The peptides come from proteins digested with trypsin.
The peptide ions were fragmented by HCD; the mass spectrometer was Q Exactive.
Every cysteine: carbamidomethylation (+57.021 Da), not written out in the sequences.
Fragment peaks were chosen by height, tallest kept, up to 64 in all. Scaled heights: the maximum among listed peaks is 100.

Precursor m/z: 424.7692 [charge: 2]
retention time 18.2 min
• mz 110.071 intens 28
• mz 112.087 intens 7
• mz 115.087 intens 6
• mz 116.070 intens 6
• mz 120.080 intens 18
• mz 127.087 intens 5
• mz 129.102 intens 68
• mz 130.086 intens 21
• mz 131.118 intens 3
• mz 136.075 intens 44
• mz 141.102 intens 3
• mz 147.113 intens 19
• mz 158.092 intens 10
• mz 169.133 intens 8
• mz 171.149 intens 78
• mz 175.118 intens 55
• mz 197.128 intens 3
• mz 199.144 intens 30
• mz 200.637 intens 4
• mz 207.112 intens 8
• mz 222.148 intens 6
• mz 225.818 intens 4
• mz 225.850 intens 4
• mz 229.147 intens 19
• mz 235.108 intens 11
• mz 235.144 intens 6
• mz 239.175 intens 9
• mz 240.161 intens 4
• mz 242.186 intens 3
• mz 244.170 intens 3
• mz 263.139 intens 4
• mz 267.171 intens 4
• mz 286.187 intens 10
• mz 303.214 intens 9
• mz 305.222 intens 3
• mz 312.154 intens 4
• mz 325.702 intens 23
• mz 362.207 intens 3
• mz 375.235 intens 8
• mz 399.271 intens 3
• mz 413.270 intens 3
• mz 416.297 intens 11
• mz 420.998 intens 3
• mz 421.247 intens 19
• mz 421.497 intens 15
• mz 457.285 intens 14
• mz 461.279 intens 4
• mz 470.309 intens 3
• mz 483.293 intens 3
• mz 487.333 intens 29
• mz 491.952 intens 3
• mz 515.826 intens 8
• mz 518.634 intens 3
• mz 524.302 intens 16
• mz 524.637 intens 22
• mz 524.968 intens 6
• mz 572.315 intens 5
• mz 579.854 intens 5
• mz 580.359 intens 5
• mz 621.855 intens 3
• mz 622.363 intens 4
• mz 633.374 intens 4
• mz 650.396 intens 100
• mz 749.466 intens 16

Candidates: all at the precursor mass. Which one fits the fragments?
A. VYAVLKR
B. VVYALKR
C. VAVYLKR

VVYALKR, labeled B.

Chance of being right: 99%
Annotated peaks: y1 = 175.118; y2 = 303.214; y3 = 416.297; y4 = 487.333; y4++ = 244.170; y5 = 650.396; y5++ = 325.702; y6 = 749.466; y6++ = 375.235; b2 = 199.144; b3 = 362.207; y1-NH3 = 158.092; y2-NH3 = 286.187; y3-NH3 = 399.271; y4-NH3 = 470.309; y5-NH3 = 633.374; a2 = 171.149; int YA-CO = 207.112; int YA = 235.108; int VY-CO = 235.144; int LK = 242.186; int VY = 263.139; Imm-R-NH3 = 112.087; Imm-Y = 136.075